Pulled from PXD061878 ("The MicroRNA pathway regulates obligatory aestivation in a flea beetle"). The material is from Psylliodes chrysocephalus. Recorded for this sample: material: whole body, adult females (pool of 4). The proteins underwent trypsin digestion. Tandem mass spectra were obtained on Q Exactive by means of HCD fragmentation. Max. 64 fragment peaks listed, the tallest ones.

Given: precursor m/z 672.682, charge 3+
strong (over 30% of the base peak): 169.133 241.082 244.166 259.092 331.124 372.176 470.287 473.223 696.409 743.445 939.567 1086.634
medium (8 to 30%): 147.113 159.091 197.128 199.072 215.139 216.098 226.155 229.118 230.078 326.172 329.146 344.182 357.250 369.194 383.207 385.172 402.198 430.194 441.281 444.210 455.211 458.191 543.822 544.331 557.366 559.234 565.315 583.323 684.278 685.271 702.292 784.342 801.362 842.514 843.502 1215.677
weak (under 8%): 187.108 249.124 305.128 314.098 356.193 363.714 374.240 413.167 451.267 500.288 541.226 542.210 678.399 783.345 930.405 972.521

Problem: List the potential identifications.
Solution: (ac)-SEITNDVEFPVWSLLPK
Est. probability: 0.99

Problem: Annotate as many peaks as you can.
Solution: 147.113 y1, 159.091 immonium W, 169.133 PV-CO internal, 197.128 PV internal, 215.139 IT internal, 216.098 TN internal, 226.155 y2-H2O, 229.118 VE internal, 230.078 ND internal, 241.082 b2-H2O, 244.166 y2, 259.092 b2, 329.146 NDV internal, 331.124 TND internal, 344.182 a3, 357.250 y3, 363.714 y6-NH3++, 372.176 b3, 383.207 PVW internal, 430.194 TNDV internal, 444.210 ITND internal, 455.211 b4-H2O, 458.191 NDVE internal, 470.287 y8++, 473.223 b4, 500.288 WSLL internal, 543.822 y9++, 557.366 y5, 583.323 PVWSL internal, 684.278 b6-H2O, 685.271 b6-NH3, 696.409 PVWSLL internal, 702.292 b6, 743.445 y6, 783.345 b7-H2O, 784.342 b7-NH3, 801.362 b7, 842.514 y7, 930.405 b8, 939.567 y8, 1086.634 y9, 1215.677 y10